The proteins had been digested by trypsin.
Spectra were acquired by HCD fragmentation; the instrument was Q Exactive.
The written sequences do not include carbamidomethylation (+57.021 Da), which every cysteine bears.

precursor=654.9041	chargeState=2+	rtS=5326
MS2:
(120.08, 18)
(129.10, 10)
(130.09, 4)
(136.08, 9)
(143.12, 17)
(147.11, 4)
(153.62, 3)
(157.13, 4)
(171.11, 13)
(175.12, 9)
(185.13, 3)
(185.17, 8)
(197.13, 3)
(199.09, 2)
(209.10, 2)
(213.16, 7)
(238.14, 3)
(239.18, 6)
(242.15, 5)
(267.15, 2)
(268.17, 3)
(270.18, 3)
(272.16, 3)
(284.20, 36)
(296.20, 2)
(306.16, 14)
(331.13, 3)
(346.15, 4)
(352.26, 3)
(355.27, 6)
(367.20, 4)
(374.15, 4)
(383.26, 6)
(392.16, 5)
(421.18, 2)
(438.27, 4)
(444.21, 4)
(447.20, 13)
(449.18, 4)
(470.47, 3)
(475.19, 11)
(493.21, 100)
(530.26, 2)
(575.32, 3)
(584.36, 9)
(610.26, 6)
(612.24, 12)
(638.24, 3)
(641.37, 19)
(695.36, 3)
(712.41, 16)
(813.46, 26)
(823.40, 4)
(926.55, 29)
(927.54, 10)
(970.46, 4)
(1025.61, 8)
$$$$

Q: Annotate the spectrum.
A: {"143.12": "a2", "171.11": "b2", "175.12": "y1", "284.20": "b3", "355.27": "a4", "383.26": "b4", "584.36": "y5", "641.37": "y6", "712.41": "y7", "813.46": "y8", "926.55": "y9", "1025.61": "y10"}

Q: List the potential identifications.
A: GLLVLTAGPNVVR
Match probability: 99%
Could also be: n/a